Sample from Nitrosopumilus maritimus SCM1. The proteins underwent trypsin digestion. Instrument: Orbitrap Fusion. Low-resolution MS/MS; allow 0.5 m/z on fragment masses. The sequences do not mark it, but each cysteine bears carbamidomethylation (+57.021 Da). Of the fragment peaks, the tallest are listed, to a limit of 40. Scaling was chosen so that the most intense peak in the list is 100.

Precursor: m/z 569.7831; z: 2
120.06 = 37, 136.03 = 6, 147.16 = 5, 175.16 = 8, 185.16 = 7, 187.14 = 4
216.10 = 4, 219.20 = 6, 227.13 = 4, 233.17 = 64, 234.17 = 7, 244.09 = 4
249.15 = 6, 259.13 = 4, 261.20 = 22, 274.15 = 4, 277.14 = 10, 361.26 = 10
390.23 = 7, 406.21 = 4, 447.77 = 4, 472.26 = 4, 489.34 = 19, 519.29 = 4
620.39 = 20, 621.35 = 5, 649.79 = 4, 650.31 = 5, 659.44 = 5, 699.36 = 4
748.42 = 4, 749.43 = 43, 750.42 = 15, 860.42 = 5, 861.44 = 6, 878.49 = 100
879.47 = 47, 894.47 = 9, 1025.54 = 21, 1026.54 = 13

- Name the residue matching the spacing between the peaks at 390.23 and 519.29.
  That is a gap of 129.06, so it matches glutamate (E) (residue mass 129.04).

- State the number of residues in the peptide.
  9 amino acid residues.

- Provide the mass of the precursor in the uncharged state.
  Computed: 1137.552 Da. Method: (m/z − 1.00728) × 2.

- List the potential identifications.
  LFEEMQSVR [firm, 99%]

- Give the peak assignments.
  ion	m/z
immonium F	120.06
y(1)	175.16
a(2)	233.17
b(2)	261.20
y(2)	274.15
y(3)	361.26
b(3)	390.23
y(4)-NH3	472.26
y(4)	489.34
b(4)	519.29
y(5)	620.39
y(5) M+1	621.35
b(5)	650.31
y(6)	749.43
y(6) M+1	750.42
y(7)-H2O	860.42
y(7)-NH3	861.44
y(7)	878.49
y(7) M+1	879.47
y(8)	1025.54
y(8) M+1	1026.54

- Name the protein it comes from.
  Chemotaxis protein (Nmar_0445, A9A5E2), residues 366 to 374.

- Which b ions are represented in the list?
  b2, b3, b4 and b5.

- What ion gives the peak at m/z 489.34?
  Identity of m/z 489.34: y(4) - the last 4 residues (QSVR), charge 1+.

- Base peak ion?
  m/z 878.49 = y(7); the last 7 residues (EEMQSVR), charge 1+.